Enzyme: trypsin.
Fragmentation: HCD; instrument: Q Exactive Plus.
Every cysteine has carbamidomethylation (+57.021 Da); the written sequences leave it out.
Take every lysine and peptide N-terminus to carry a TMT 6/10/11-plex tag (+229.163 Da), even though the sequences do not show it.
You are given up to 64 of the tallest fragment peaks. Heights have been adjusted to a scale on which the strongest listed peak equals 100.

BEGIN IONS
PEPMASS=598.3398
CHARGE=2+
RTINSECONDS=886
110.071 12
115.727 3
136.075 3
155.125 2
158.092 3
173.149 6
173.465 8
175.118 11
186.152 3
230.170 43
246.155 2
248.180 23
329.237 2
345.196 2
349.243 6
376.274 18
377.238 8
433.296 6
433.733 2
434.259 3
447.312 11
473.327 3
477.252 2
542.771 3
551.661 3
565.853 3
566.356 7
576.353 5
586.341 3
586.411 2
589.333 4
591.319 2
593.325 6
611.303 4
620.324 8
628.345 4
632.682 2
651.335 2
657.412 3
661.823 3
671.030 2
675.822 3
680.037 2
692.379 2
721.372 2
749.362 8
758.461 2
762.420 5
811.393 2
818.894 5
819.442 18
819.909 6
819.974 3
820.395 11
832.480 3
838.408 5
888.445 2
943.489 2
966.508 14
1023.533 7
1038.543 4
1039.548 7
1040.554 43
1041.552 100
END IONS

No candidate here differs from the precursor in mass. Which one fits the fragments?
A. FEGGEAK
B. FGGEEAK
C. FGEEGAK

B, peptide FGGEEAK. Matching b and y ions: 8 for A, 10 for B and 8 for C.

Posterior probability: 98%
Ions assigned:
- y1, 376.274
- y2, 447.312
- y3, 576.353
- y5, 762.420
- y6, 819.442
- b1, 377.238
- b2, 434.259
- b4, 620.324
- b5, 749.362
- b6, 820.395
- a1, 349.243
- a5, 721.372
- p-H2O^2, 589.333
- tag ion, 230.170